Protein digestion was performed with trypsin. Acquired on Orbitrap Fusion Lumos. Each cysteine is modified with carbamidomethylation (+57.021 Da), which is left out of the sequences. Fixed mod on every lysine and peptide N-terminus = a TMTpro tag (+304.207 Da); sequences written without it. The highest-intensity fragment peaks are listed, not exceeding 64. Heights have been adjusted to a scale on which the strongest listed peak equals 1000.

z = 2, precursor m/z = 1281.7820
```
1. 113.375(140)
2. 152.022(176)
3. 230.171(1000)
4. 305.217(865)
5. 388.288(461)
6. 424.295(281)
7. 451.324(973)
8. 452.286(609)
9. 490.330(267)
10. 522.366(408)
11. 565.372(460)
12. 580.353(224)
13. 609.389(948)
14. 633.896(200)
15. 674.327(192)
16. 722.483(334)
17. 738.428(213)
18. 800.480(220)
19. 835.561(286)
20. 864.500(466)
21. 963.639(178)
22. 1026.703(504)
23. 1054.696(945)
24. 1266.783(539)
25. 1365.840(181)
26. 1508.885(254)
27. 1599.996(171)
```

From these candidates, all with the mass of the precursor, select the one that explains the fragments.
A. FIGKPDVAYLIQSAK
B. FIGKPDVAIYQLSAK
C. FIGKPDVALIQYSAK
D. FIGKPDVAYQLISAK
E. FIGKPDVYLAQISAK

Selected: D, FIGKPDVAYQLISAK. Matched ions (b and y): 10 for A, 10 for B, 9 for C, 13 for D and 10 for E.

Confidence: 99%
Marked peaks: 451.324: y1 | 609.389: y3 | 1054.696: b4 | 305.217: tag ion | 452.286: b1 | 1266.783: b6 | 1026.703: a4 | 864.500: b10^2 | 565.372: b2 | 522.366: y2 | 722.483: y4 | 835.561: y5 | 424.295: a1 | 1508.885: y11 | 800.480: b9^2 | 1365.840: b7 | 963.639: y6